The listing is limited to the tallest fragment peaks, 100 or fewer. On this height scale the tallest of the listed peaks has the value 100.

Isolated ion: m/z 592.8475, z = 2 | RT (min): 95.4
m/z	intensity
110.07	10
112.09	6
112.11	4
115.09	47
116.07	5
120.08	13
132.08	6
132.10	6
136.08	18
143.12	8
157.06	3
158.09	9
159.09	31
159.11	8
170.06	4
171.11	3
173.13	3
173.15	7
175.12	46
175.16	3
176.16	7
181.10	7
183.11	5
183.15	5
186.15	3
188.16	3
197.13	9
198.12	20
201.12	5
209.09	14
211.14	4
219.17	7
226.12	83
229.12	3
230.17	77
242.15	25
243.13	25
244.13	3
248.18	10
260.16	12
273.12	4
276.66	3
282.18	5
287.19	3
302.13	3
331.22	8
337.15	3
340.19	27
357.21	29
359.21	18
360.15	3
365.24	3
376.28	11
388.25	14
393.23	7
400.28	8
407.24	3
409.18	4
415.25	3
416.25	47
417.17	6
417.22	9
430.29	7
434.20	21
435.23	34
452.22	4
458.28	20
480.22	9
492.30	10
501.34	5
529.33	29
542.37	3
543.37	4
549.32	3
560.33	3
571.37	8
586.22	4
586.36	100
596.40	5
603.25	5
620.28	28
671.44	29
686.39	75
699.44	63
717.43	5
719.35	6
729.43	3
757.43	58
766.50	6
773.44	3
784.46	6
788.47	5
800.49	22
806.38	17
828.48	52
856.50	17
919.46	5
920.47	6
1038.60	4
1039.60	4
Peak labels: 132.10 y1, 260.16 y2, 357.21 y3, 416.25 b1, 529.33 b2, 586.36 b3, 699.44 b4, 828.48 b5, 242.15 y2-H2O, 243.13 y2-NH3, 340.19 y3-NH3, 388.25 a1, 501.34 a2, 671.44 a4, 800.49 a5, 159.09 Imm-W, 230.17 intact tag
Peptide candidates:
1. (+229.16)-WLGLEPQL (confidence 0.99)
Modifications: a TMT 6/10/11-plex tag on the N-terminus; Mass error: +0.0 ppm; Share of listed intensity explained: 40%; Cleavages seen: 7 of 7; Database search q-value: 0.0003; Protein match: PDZ/DHR/GLGF (Synpcc7942_1394, Q31NE5); Position in protein: 580-587; Taxon: Synechococcus elongatus; Neutral mass: 1183.680 Da; Order taken from the database: none

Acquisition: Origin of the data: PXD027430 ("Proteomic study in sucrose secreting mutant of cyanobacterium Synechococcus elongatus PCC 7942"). The sample was taken from Synechococcus elongatus PCC 7942 = FACHB-805. Protein pellets digested with trypsin in ammonium bicarbonate/trifluoroethanol after TCEP/iodoacetamide; C18 StageTip cleanup; TMT labelling, pooled, SepPak cleanup; nanoLC C18 125 min gradient; Q Exactive HF-X, top-10 HCD. Experimental condition: strain: PCC 7942. The digestion used trypsin.